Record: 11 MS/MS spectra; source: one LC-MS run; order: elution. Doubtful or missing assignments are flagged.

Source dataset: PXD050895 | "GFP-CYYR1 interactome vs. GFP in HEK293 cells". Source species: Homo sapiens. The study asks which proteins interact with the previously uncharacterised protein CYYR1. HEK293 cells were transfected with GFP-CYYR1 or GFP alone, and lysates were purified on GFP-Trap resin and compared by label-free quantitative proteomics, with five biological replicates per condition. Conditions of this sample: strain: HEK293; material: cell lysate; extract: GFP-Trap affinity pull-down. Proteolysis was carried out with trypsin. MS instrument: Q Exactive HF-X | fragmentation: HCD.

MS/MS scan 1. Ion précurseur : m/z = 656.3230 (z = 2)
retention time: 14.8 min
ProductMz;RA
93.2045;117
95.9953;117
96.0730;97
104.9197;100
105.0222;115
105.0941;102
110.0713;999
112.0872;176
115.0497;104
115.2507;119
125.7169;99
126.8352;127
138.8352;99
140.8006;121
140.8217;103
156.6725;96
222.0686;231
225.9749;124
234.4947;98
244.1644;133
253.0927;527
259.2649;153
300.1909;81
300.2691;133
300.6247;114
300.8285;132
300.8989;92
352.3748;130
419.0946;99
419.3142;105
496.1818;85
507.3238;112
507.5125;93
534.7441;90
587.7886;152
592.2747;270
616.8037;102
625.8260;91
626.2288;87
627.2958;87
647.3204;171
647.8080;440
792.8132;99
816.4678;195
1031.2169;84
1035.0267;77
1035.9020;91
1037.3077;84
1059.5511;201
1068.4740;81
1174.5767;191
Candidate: HDNEGSGSKRPK
Est. probability: 90%
Modifications: none
Calculated monoisotopic mass: 1310.6327 Da
Peak identities:
110.0713  Imm-H
112.0872  Imm-R-NH3
244.1644  y2
253.0927  b2
496.1818  b4
534.7441  b10²⁺
587.7886  y11²⁺
647.3204  prec-H2O²⁺
647.8080  prec-NH3²⁺
816.4678  y8
1059.5511  y10
1068.4740  b10
1174.5767  y11

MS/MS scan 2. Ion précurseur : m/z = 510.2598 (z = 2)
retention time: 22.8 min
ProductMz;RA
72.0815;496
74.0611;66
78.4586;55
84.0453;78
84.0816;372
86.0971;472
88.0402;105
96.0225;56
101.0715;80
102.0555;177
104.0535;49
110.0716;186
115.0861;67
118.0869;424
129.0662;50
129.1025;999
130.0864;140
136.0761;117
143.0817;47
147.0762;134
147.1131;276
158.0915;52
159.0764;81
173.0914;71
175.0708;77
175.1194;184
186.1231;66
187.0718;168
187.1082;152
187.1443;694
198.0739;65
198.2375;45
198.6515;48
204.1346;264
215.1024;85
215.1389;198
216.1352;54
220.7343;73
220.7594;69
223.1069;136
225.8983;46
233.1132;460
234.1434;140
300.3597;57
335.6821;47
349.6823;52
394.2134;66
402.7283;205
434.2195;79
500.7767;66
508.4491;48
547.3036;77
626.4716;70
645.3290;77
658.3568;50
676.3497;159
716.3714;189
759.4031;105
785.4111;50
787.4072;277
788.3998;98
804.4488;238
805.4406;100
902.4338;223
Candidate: GSVRGTSAADV
Est. probability: 90%
Modifications: none
Calculated monoisotopic mass: 1018.5043 Da
Peak identities:
72.0815  Imm-V
74.0611  Imm-T
88.0402  Imm-D
118.0869  y1
215.1024  y2-H2O
216.1352  a3
233.1132  y2
349.6823  b8-H2O²⁺
394.2134  b9²⁺
645.3290  b7
716.3714  b8
787.4072  b9
902.4338  b10

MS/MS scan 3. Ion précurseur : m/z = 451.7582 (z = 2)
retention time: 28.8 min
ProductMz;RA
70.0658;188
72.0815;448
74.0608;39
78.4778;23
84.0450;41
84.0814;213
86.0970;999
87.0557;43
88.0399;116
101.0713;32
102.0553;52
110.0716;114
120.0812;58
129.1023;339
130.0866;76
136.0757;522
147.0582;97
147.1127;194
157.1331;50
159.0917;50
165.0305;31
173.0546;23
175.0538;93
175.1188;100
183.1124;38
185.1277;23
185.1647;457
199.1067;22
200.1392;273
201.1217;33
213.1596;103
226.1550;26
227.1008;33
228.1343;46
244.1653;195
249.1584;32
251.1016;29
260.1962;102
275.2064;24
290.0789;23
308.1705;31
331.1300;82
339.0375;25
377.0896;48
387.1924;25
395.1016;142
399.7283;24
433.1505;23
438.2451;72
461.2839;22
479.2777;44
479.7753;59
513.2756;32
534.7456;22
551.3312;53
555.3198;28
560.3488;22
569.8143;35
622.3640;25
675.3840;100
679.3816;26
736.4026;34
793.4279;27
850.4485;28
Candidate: NIDVWKK
Est. probability: 99%
Modifications: none
Calculated monoisotopic mass: 901.5022 Da
Peak identities:
72.0815  Imm-V
84.0814  Imm-K-NH3
86.0970  Imm-L/I
87.0557  a1
88.0399  Imm-D
129.1023  y1-H2O
130.0866  y1-NH3
147.1127  y1
159.0917  Imm-W
200.1392  a2
228.1343  b2
275.2064  y2
461.2839  y3
560.3488  y4
675.3840  y5

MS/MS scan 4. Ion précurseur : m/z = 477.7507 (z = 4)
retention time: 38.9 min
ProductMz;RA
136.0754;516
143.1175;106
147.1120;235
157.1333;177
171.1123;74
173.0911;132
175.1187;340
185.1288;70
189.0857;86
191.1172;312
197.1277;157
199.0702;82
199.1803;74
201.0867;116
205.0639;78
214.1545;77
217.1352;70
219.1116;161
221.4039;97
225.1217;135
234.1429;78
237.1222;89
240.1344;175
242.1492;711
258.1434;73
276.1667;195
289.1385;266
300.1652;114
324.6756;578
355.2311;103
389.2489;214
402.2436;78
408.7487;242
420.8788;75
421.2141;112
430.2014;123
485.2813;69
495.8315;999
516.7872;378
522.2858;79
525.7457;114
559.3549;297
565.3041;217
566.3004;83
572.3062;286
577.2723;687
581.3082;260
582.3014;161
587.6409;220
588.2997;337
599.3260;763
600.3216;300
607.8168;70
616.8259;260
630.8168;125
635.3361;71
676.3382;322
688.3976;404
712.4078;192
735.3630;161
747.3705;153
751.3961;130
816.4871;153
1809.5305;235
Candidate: FGRTDVAESEKEGLLTR
Est. probability: 99%
Modifications: none
Calculated monoisotopic mass: 1906.9749 Da
Peak identities:
175.1187  y1
276.1667  y2
289.1385  b5²⁺
389.2489  y3
408.7487  y7²⁺
430.2014  b8-NH3²⁺
516.7872  y9²⁺
559.3549  y5
572.3062  y10-H2O²⁺
577.2723  b5
581.3082  y10²⁺
587.6409  y16³⁺
607.8168  y11-H2O²⁺
616.8259  y11²⁺
676.3382  b6
688.3976  y6
747.3705  b7
816.4871  y7

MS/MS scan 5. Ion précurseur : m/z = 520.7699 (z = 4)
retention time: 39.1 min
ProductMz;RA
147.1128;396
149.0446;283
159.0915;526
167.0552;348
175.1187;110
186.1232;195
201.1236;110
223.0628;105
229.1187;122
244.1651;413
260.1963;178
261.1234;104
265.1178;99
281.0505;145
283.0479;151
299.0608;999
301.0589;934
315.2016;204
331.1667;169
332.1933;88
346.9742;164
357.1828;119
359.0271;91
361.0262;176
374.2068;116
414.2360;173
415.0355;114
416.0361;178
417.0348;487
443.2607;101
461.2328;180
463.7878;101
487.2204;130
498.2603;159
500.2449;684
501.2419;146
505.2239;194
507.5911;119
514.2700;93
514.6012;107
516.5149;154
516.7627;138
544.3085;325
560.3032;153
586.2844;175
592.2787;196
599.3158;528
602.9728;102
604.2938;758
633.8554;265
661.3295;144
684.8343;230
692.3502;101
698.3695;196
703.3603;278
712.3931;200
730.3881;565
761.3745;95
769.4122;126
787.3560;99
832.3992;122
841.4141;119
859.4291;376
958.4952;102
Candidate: RVEDVLGKGWENHVEGQK
Est. probability: 99%
Modifications: none
Calculated monoisotopic mass: 2079.0498 Da
Peak identities:
147.1128  y1
159.0915  Imm-W
332.1933  y3
461.2328  y4
500.2449  b4
501.2419  internal-KGWE
507.5911  b13³⁺
516.5149  prec-NH3⁴⁺
516.7627  prec-NH3⁴⁺ isotope
560.3032  y5
592.2787  y10²⁺
599.3158  b5
684.8343  y12²⁺
692.3502  b12²⁺
712.3931  b6
769.4122  b7

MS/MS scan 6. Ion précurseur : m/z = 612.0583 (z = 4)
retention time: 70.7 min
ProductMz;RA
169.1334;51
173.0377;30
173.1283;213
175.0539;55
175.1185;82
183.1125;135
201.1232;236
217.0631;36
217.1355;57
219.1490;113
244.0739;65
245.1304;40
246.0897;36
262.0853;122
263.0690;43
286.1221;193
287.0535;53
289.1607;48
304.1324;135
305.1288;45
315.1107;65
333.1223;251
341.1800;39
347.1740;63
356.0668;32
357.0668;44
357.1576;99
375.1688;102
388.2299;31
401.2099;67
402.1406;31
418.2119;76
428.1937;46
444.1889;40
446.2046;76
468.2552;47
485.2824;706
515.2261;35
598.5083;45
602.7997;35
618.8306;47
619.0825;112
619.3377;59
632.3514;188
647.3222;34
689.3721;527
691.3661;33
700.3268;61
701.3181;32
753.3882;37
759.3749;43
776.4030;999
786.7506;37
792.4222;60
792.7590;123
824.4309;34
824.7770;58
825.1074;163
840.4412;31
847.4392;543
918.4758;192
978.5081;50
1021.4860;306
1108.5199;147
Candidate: FVSTPFHEIMSLKDLPSDPER
Est. probability: 60%
Peak identities:
175.1185  y1
219.1490  a2
401.2099  y3
700.3268  y6

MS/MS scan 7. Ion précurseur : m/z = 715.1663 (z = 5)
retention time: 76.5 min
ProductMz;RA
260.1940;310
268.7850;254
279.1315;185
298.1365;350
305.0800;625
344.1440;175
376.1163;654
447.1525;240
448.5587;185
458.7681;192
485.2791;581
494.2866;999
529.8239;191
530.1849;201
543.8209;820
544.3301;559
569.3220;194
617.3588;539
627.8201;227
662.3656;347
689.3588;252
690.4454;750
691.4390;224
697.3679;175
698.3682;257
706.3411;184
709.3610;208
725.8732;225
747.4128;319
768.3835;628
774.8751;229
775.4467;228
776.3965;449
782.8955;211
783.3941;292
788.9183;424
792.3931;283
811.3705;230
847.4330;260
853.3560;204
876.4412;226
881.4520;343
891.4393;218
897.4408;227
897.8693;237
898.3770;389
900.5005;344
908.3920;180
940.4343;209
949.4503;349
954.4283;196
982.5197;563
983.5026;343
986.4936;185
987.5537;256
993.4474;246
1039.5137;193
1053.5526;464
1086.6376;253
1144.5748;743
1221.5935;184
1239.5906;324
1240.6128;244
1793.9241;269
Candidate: RLHLGIPEAVFVEDVDSFM(ox)KQPGNETADTVLK
Est. probability: 90%
Modifications: oxidation on M19
Calculated monoisotopic mass: 3570.8028 Da
Peak identities:
260.1940  y2
298.1365  internal-PEA
344.1440  internal-VED
458.7681  b8²⁺
485.2791  b9-H2O²⁺
494.2866  b9²⁺
543.8209  b10²⁺
617.3588  b11²⁺
627.8201  y12-H2O²⁺
690.4454  b6
747.4128  y7
788.9183  b14²⁺
891.4393  y16²⁺
940.4343  y17-NH3²⁺
987.5537  b9
1086.6376  b10
1144.5748  y11

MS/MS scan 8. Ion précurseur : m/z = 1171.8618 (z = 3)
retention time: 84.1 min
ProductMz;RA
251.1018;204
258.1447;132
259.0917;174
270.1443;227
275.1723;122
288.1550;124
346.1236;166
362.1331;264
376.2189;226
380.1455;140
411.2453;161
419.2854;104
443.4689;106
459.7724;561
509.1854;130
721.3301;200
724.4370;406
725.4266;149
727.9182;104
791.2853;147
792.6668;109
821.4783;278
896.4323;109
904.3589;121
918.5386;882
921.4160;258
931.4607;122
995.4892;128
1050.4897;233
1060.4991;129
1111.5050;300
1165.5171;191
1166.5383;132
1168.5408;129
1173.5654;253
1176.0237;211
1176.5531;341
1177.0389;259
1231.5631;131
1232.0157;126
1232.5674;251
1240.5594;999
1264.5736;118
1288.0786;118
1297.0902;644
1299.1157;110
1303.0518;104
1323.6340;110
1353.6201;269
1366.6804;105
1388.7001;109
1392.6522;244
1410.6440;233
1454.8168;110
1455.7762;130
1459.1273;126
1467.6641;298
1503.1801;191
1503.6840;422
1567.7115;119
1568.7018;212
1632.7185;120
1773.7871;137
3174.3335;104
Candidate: YSEEANNLIEECEQAERLGAVDESLSEETQK
Est. probability: 99%
Modifications: none
Calculated monoisotopic mass: 3512.5737 Da
Peak identities:
251.1018  b2
258.1447  y2-NH3
259.0917  internal-EE
270.1443  internal-SLS-H2O
275.1723  y2
288.1550  internal-SLS
346.1236  internal-SEE
362.1331  b3-H2O
376.2189  y3
380.1455  b3
509.1854  b4
721.3301  y6
791.2853  b7-NH3
904.3589  b8-NH3
931.4607  y17²⁺
995.4892  y18²⁺
1050.4897  y9
1111.5050  y20²⁺
1165.5171  y10
1166.5383  b21-NH3²⁺
1176.0237  y21²⁺
1231.5631  y22-H2O²⁺
1232.5674  b22²⁺
1240.5594  y22²⁺
1264.5736  y11
1288.0786  b23-H2O²⁺
1297.0902  b23²⁺
1353.6201  y24²⁺
1392.6522  y13
1410.6440  y25²⁺
1467.6641  y26²⁺
1503.1801  y27²⁺
1503.6840  y27²⁺ isotope
1567.7115  y28²⁺

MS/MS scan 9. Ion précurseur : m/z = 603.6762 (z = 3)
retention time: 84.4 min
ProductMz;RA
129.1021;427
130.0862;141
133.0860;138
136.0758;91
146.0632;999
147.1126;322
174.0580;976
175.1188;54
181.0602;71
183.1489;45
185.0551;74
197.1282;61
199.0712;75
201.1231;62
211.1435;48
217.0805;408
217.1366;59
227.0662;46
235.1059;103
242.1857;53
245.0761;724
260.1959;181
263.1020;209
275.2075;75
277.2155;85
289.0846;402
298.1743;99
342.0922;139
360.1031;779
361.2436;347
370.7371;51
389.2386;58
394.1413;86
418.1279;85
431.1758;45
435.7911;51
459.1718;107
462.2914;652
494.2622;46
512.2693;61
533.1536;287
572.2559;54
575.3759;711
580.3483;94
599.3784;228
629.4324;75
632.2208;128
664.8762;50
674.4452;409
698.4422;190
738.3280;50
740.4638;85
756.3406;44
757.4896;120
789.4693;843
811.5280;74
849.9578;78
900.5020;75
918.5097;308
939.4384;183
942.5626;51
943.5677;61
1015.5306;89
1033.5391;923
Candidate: (pyro)-QIKQVEDDIQQLLKK
Est. probability: 90%
Modifications: cyclisation to pyroglutamate on the N-terminus
Calculated monoisotopic mass: 1808.0044 Da
Peak identities:
129.1021  y1-H2O
130.0862  y1-NH3
147.1126  y1
197.1282  a2
275.2075  y2
370.7371  y6-NH3²⁺
435.7911  y7²⁺
580.3483  b5
629.4324  y5
664.8762  y11²⁺
740.4638  y6-NH3
757.4896  y6
939.4384  b8

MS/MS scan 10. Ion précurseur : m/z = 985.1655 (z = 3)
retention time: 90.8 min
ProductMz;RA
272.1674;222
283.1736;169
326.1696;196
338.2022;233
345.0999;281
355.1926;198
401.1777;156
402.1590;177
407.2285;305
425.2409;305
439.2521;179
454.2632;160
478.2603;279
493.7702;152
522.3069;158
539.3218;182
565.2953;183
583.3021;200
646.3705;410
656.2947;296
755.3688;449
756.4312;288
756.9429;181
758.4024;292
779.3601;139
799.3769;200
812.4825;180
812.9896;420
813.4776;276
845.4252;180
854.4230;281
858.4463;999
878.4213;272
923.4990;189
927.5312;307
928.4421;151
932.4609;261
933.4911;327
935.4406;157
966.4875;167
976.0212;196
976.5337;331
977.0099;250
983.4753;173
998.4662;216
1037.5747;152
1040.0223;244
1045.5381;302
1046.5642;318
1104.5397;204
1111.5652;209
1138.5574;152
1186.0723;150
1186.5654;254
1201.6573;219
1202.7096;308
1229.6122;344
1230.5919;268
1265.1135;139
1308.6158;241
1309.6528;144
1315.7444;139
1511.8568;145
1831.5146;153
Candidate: (pyro)-QLLSASYEFQREFTQGVKPDWTIAR
Est. probability: 90%
Modifications: cyclisation to pyroglutamate on the N-terminus
Calculated monoisotopic mass: 2952.4770 Da
Peak identities:
338.2022  b3
407.2285  b4-H2O
425.2409  b4
478.2603  b5-H2O
493.7702  y8²⁺
565.2953  b6-H2O
583.3021  b6
646.3705  y5
858.4463  y7
966.4875  y16²⁺
1040.0223  y17²⁺
1104.5397  y18²⁺
1186.0723  y19²⁺
1186.5654  y19²⁺ isotope
1229.6122  y20²⁺
1265.1135  y21²⁺
1308.6158  y22²⁺

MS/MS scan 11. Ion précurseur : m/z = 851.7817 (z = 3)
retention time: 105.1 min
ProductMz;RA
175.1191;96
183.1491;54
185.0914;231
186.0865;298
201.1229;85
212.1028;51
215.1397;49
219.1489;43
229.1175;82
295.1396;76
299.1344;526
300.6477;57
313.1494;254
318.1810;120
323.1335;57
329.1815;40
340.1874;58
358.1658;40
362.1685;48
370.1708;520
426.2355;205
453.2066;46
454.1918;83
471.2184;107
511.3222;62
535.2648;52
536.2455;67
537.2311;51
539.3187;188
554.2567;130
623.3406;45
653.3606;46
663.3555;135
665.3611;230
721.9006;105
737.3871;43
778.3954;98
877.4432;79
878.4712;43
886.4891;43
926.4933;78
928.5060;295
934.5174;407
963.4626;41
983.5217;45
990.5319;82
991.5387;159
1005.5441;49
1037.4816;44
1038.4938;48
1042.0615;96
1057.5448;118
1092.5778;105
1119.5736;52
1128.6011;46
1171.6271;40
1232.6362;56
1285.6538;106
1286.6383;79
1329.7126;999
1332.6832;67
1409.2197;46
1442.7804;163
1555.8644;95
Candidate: (ac)-AANATTNPSQLLPLELVDKCIGSR
Est. probability: 99%
Modifications: acetylation on the N-terminus
Calculated monoisotopic mass: 2552.3268 Da
Peak identities:
175.1191  y1
185.0914  b2
186.0865  internal-AN
212.1028  internal-NP
295.1396  internal-TNP-H2O
299.1344  b3
313.1494  internal-TNP
329.1815  internal-SQL
340.1874  internal-PLE
370.1708  b4
426.2355  internal-PSQL
453.2066  b5-H2O
454.1918  b5-NH3
471.2184  b5
535.2648  y5
539.3187  internal-PSQLL
554.2567  b6-H2O
663.3555  y6
665.3611  y12²⁺
721.9006  y13²⁺
778.3954  y7
877.4432  y8
934.5174  y17²⁺
990.5319  y9
991.5387  y18²⁺
1042.0615  y19²⁺
1092.5778  y20²⁺
1119.5736  y10
1329.7126  y12
1442.7804  y13
1555.8644  y14